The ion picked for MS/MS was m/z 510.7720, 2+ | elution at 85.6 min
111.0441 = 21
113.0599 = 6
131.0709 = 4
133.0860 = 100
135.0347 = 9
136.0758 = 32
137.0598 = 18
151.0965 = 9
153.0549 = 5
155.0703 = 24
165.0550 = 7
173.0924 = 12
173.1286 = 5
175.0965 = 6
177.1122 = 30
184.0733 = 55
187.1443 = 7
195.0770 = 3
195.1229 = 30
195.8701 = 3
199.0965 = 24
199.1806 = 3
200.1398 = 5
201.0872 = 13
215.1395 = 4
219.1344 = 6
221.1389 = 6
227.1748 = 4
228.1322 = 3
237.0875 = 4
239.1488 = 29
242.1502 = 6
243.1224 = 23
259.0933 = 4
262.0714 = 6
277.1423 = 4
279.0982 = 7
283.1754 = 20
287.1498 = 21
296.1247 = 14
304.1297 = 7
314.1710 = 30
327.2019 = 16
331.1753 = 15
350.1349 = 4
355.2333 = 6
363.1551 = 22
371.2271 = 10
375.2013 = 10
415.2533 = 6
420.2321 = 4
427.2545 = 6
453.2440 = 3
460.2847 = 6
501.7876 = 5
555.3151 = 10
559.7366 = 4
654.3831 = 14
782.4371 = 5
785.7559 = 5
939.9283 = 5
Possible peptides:
  AELLQVANY - 0.99
Molecular formula: C46H73N11O15
Mass error: +0.7 ppm
Cleavages seen: 6 of 8
Protein: Prolyl 4-hydroxylase subunit alpha-2 (P4HA2, O15460)
Protein positions: 413-421
Precursor neutral mass: 1019.529 Da
Interpreted peaks: y2 296.1247; b2 201.0872; b3 314.1710; b4 427.2545; b5 555.3151; b6 654.3831; y2-NH3 279.0982; y3-NH3 350.1349; a2 173.0924; imm. Y 136.0758

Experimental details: The sample is from Homo sapiens. Conditions of this sample: material: primary tumor tissue (colon); clinical group: colorectal signet ring cell carcinoma; extract: HLA class I peptides (W6/32 immunoprecipitation). The peptides were analyzed without enzymatic digestion. Run on Orbitrap Ascend.